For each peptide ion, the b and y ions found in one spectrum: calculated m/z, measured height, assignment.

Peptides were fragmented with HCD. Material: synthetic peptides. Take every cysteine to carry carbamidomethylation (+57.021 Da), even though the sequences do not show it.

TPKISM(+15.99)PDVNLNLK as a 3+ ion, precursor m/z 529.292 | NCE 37
<peaks>
1) 147.113(46) y(1)
2) 199.108(28) b(2)
3) 260.197(40) y(2)
4) 264.163(2) b(5)++
5) 301.187(1) y(5)++
6) 327.203(35) b(3)
7) 337.681(14) b(6)++
8) 374.240(69) y(3)
9) 440.287(28) b(4)
10) 443.721(8) b(8)++
11) 456.761(24) y(8)++
12) 487.324(50) y(4)
13) 527.319(49) b(5)
14) 601.367(100) y(5)
15) 630.337(3) y(11)++
16) 674.354(70) b(6)
17) 700.435(99) y(6)
18) 742.911(2) y(13)++
19) 815.462(48) y(7)
20) 886.434(15) b(8)
21) 912.515(85) y(8)
</peaks>

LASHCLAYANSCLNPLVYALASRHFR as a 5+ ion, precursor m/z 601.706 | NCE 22
<peaks>
1) 175.119(1) y(1)
2) 185.128(3) b(2)
3) 285.129(1) b(5)++
4) 341.671(4) b(6)++
5) 374.205(3) y(9)+++
6) 377.189(10) b(7)++
7) 387.212(1) y(6)++
8) 407.228(3) y(10)+++
9) 409.219(1) b(4)
10) 443.754(3) y(7)++
11) 458.721(11) b(8)++
12) 477.274(50) y(12)+++
13) 479.272(7) y(8)++
14) 494.239(9) b(9)++
15) 515.288(9) y(13)+++
16) 551.261(9) b(10)++
17) 552.983(1) y(14)+++
18) 560.804(44) y(9)++
19) 569.250(3) b(5)
20) 594.777(11) b(11)++
21) 606.326(6) y(15)+++
22) 610.338(89) y(10)++
23) 615.347(1) y(4)
24) 635.337(8) y(16)+++
25) 666.880(8) y(11)++
26) 673.351(9) y(17)+++
27) 674.792(9) b(12)++
28) 682.334(5) b(6)
29) 697.030(3) y(18)+++
30) 715.407(100) y(12)++
31) 731.334(5) b(13)++
32) 751.385(5) y(19)+++
33) 753.371(16) b(7)
34) 772.428(27) y(13)++
35) 775.064(1) y(20)+++
36) 788.356(15) b(14)++
37) 828.970(11) y(14)++
38) 836.882(1) b(15)++
39) 893.424(1) b(16)++
40) 908.986(5) y(15)++
41) 916.435(7) b(8)
42) 952.502(4) y(16)++
43) 987.472(4) b(9)
44) 1009.523(1) y(17)++
45) 1101.515(1) b(10)
</peaks>

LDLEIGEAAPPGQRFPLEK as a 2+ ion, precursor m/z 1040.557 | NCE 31
<peaks>
1) 147.113(1) y(1)
2) 229.118(7) b(2)
3) 276.155(3) y(2)
4) 342.202(11) b(3)
5) 471.245(31) b(4)
6) 486.292(8) y(4)
7) 536.301(2) y(9)++
8) 584.329(6) b(5)
9) 584.827(14) y(10)++
10) 620.346(2) y(11)++
11) 633.361(2) y(5)
12) 641.350(2) b(6)
13) 655.864(1) y(12)++
14) 720.386(1) y(13)++
15) 748.896(5) y(14)++
16) 770.393(5) b(7)
17) 789.462(3) y(6)
18) 805.438(8) y(15)++
19) 841.430(7) b(8)
20) 869.960(3) y(16)++
21) 912.467(7) b(9)
22) 917.520(2) y(7)
23) 926.502(10) y(17)++
24) 974.542(3) y(8)
25) 984.015(1) y(18)++
26) 1071.595(11) y(9)
27) 1168.647(100) y(10)
28) 1239.684(22) y(11)
29) 1310.722(16) y(12)
30) 1439.764(5) y(13)
31) 1496.786(25) y(14)
32) 1594.822(3) b(15)
33) 1609.870(5) y(15)
34) 1804.959(1) b(17)
</peaks>

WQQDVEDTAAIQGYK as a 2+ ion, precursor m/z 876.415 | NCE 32
<peaks>
1) 147.113(24) y(1)
2) 310.176(14) y(2)
3) 315.145(100) b(2)
4) 367.198(54) y(3)
5) 443.204(16) b(3)
6) 495.256(85) y(4)
7) 558.231(17) b(4)
8) 608.340(59) y(5)
9) 657.299(7) b(5)
10) 679.377(52) y(6)
11) 750.414(40) y(7)
12) 786.342(9) b(6)
13) 851.462(53) y(8)
14) 966.489(62) y(9)
15) 1095.532(95) y(10)
16) 1194.600(37) y(11)
17) 1309.627(49) y(12)
18) 1437.686(43) y(13)
</peaks>

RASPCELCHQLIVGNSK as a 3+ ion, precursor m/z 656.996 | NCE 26
<peaks>
1) 147.113(16) y(1)
2) 234.145(15) y(2)
3) 348.188(4) y(3)
4) 405.209(29) y(4)
5) 487.713(4) b(8)++
6) 498.285(39) y(9)++
7) 504.278(29) y(5)
8) 556.242(41) b(9)++
9) 578.301(18) y(10)++
10) 617.362(30) y(6)
11) 620.271(100) b(10)++
12) 634.843(21) y(11)++
13) 676.814(73) b(11)++
14) 701.304(26) b(6)
15) 730.446(49) y(7)
16) 733.356(71) b(12)++
17) 782.890(35) b(13)++
18) 811.401(12) b(14)++
19) 814.388(17) b(7)
20) 827.906(3) y(14)++
21) 858.504(32) y(8)
22) 868.422(20) b(15)++
23) 911.938(13) b(16)++
24) 974.418(36) b(8)
25) 995.563(19) y(9)
26) 1111.477(11) b(9)
</peaks>

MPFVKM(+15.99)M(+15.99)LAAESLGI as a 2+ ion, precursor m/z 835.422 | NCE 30
<peaks>
1) 132.102(27) y(1)
2) 189.123(72) y(2)
3) 229.101(34) b(2)
4) 302.207(49) y(3)
5) 376.169(100) b(3)
6) 475.237(45) b(4)
7) 541.266(49) b(9)++
8) 576.784(40) b(10)++
9) 641.306(61) b(11)++
10) 684.822(93) b(12)++
11) 769.874(29) b(14)++
12) 1010.487(33) b(8)
13) 1081.524(54) b(9)
14) 1152.561(39) b(10)
15) 1281.604(51) b(11)
</peaks>

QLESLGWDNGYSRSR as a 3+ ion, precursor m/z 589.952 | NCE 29
<peaks>
1) 175.119(11) y(1)
2) 242.150(9) b(2)
3) 420.210(27) y(7)++
4) 477.723(12) y(8)++
5) 570.763(13) y(9)++
6) 599.273(100) y(10)++
7) 655.815(20) y(11)++
8) 699.331(43) y(12)++
9) 763.853(52) y(13)++
10) 820.395(9) y(14)++
</peaks>

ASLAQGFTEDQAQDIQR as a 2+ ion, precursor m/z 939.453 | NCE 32
<peaks>
1) 159.076(8) b(2)
2) 175.119(31) y(1)
3) 272.160(51) b(3)
4) 303.178(33) y(2)
5) 343.198(43) b(4)
6) 416.262(56) y(3)
7) 471.256(7) b(5)
8) 487.239(1) y(8)++
9) 528.278(6) b(6)
10) 531.289(36) y(4)
11) 659.347(32) y(5)
12) 675.346(3) b(7)
13) 675.818(1) y(11)++
14) 730.384(44) y(6)
15) 768.358(3) y(13)++
16) 776.394(2) b(8)
17) 858.443(56) y(7)
18) 905.436(1) b(9)
19) 973.470(53) y(8)
20) 1020.463(1) b(10)
21) 1102.512(43) y(9)
22) 1203.560(89) y(10)
23) 1350.628(35) y(11)
24) 1407.650(100) y(12)
25) 1535.708(21) y(13)
26) 1606.746(8) y(14)
</peaks>

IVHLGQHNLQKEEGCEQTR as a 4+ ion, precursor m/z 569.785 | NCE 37
<peaks>
1) 175.119(81) y(1)
2) 213.160(13) b(2)
3) 276.167(22) y(2)
4) 350.219(93) b(3)
5) 404.225(81) y(3)
6) 450.246(14) b(8)++
7) 533.268(58) y(4)
8) 568.754(20) y(9)++
9) 642.974(14) y(16)+++
10) 688.661(42) y(17)+++
11) 689.325(51) y(11)++
12) 693.298(42) y(5)
13) 746.346(40) y(12)++
14) 750.320(100) y(6)
15) 814.876(23) y(13)++
16) 879.362(78) y(7)
17) 907.416(32) y(15)++
18) 963.958(16) y(16)++
19) 1008.405(90) y(8)
20) 1136.500(32) y(9)
</peaks>

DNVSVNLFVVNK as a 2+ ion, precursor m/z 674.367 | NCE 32
<peaks>
1) 147.113(4) y(1)
2) 230.077(100) b(2)
3) 261.156(21) y(2)
4) 329.146(14) b(3)
5) 360.224(24) y(3)
6) 360.226(24) y(6)++
7) 416.178(6) b(4)
8) 459.293(16) y(4)
9) 515.246(1) b(5)
10) 606.361(16) y(5)
11) 629.289(1) b(6)
12) 719.445(8) y(6)
13) 833.488(28) y(7)
14) 889.441(1) b(8)
15) 932.556(16) y(8)
16) 1019.588(50) y(9)
17) 1118.657(8) y(10)
</peaks>

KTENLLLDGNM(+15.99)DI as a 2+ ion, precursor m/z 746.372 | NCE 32
<peaks>
1) 132.102(19) y(1)
2) 230.150(16) b(2)
3) 247.129(47) y(2)
4) 350.205(2) b(6)++
5) 359.193(18) b(3)
6) 394.164(56) y(3)
7) 406.747(3) b(7)++
8) 464.261(3) b(8)++
9) 473.235(16) b(4)
10) 508.207(9) y(4)
11) 549.793(4) b(10)++
12) 565.229(8) y(5)
13) 586.320(69) b(5)
14) 623.311(20) b(11)++
15) 680.256(17) y(6)
16) 680.824(3) b(12)++
17) 699.404(100) b(6)
18) 793.340(21) y(7)
19) 812.488(80) b(7)
20) 906.424(6) y(8)
21) 927.515(43) b(8)
22) 984.536(13) b(9)
23) 1098.579(24) b(10)
24) 1360.641(5) b(12)
</peaks>

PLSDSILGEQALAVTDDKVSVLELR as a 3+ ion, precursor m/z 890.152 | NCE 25
<peaks>
1) 175.119(5) y(1)
2) 211.144(54) b(2)
3) 288.203(14) y(2)
4) 298.176(21) b(3)
5) 413.203(33) b(4)
6) 417.246(1) y(3)
7) 472.300(9) y(8)++
8) 500.235(17) b(5)
9) 529.814(5) y(9)++
10) 530.330(6) y(4)
11) 587.327(2) y(10)++
12) 613.319(32) b(6)
13) 629.398(2) y(5)
14) 637.851(10) y(11)++
15) 687.385(7) y(12)++
16) 716.430(10) y(6)
17) 722.904(8) y(13)++
18) 726.403(31) b(7)
19) 779.446(5) y(14)++
20) 783.425(7) b(8)
21) 814.965(5) y(15)++
22) 815.499(14) y(7)
23) 878.994(12) y(16)++
24) 912.467(4) b(9)
25) 943.515(12) y(17)++
26) 972.026(100) y(18)++
27) 977.012(3) b(19)++
28) 1028.568(73) y(19)++
29) 1085.110(13) y(20)++
30) 1111.563(19) b(11)
31) 1128.626(21) y(21)++
32) 1173.647(4) y(10)
33) 1186.139(12) y(22)++
34) 1229.655(65) y(23)++
35) 1274.695(11) y(11)
36) 1286.197(8) y(24)++
37) 1295.684(4) b(13)
38) 1373.763(5) y(12)
39) 1394.753(3) b(14)
40) 1444.801(4) y(13)
</peaks>

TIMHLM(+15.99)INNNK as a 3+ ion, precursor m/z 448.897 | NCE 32
<peaks>
1) 147.113(19) y(1)
2) 215.139(30) b(2)
3) 261.156(21) y(2)
4) 298.665(1) b(5)++
5) 372.183(2) b(6)++
6) 375.199(17) y(3)
7) 431.726(2) y(7)++
8) 483.238(9) b(4)
9) 489.242(35) y(4)
10) 500.256(100) y(8)++
11) 565.776(89) y(9)++
12) 596.323(7) b(5)
13) 602.326(32) y(5)
14) 622.318(24) y(10)++
15) 743.358(8) b(6)
16) 749.361(35) y(6)
17) 856.442(1) b(7)
18) 862.445(66) y(7)
19) 999.504(11) y(8)
</peaks>

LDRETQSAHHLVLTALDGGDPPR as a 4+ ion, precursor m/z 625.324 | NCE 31
<peaks>
1) 175.119(17) y(1)
2) 185.116(6) y(3)++
3) 229.118(5) b(2)
4) 272.172(6) y(2)
5) 369.224(100) y(3)
6) 463.241(2) b(12)+++
7) 484.251(3) y(4)
8) 519.752(3) b(9)++
9) 541.273(7) y(5)
10) 588.281(33) b(10)++
11) 598.294(19) y(6)
12) 634.334(2) b(17)+++
13) 644.823(42) b(11)++
14) 694.357(45) b(12)++
15) 705.359(2) y(20)+++
16) 713.321(25) y(7)
17) 730.896(3) y(14)++
18) 750.900(17) b(13)++
19) 801.423(6) b(14)++
20) 826.405(5) y(8)
21) 836.942(8) b(15)++
22) 901.437(3) b(8)
23) 1038.496(9) b(9)
</peaks>